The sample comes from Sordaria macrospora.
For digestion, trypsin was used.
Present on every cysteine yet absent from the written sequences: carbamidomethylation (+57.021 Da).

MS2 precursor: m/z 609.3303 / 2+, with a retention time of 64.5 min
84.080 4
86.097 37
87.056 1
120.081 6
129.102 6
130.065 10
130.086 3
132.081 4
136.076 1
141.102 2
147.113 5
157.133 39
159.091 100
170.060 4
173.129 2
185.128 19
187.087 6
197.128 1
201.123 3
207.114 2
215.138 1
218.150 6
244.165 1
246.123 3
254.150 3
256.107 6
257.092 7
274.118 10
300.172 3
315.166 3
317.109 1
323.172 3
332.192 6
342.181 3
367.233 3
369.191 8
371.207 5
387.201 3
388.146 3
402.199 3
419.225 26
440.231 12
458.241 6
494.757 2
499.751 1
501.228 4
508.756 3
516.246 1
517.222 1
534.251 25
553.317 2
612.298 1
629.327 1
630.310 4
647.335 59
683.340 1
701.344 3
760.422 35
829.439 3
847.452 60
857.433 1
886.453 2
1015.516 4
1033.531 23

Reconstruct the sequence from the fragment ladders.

In neutral form, the 2+ precursor at m/z 609.3303 has a mass of 1216.646 Da.

y ions in order from the C-terminus, measured from water plus a proton (19.018):
y1 147.113: +128.095 = K
y2 218.150: +71.037 = A
y3 332.192: +114.042 = N
y4 419.225: +87.033 = S
y5 534.251: +115.026 = D
y6 647.335: +113.084 = L/I
y7 760.422: +113.087 = L/I
y8 847.452: +87.030 = S
y9 1033.531: +186.079 = W
From the final y ion to the full peptide (MH+): 184.12 = a gap, perhaps A + L/I

Reading from the N-terminal end, the b series starts at a proton (1.007):
b2 185.128: +184.121 = a gap, perhaps A + L/I
b3 371.207: +186.079 = W
b4 458.241: +87.034 = S

The steps fix [gap 184.121]WSLLDSNAK, where a mass stands for residues that they leave open. Read L as L or I.

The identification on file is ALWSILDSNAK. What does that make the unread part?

184.121 = AL (calculated 184.121)
The peptide's calculated mass is 1216.645 Da.

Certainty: 99%
Peaks accounted for: 84.080 (immonium K-NH3) | 86.097 (immonium L/I) | 87.056 (immonium N) | 129.102 (y1-H2O) | 130.086 (y1-NH3) | 147.113 (y1) | 157.133 (a2) | 159.091 (immonium W) | 185.128 (b2) | 201.123 (y2-NH3) | 218.150 (y2) | 246.123 (int WS-CO) | 256.107 (int WS-H2O) | 274.118 (int WS) | 300.172 (int LW) | 315.166 (y3-NH3) | 317.109 (int DSN) | 332.192 (y3) | 369.191 (int LWS-H2O) | 371.207 (b3) | 387.201 (int LWS) | 388.146 (int DSNA) | 402.199 (y4-NH3) | 419.225 (y4) | 440.231 (b4-H2O) | 458.241 (b4) | 508.756 (y9-NH3²⁺) | 516.246 (y5-H2O) | 517.222 (y5-NH3) | 534.251 (y5) | 553.317 (b5-H2O) | 629.327 (y6-H2O) | 630.310 (y6-NH3) | 647.335 (y6) | 760.422 (y7) | 829.439 (y8-H2O) | 847.452 (y8) | 1015.516 (y9-H2O) | 1033.531 (y9)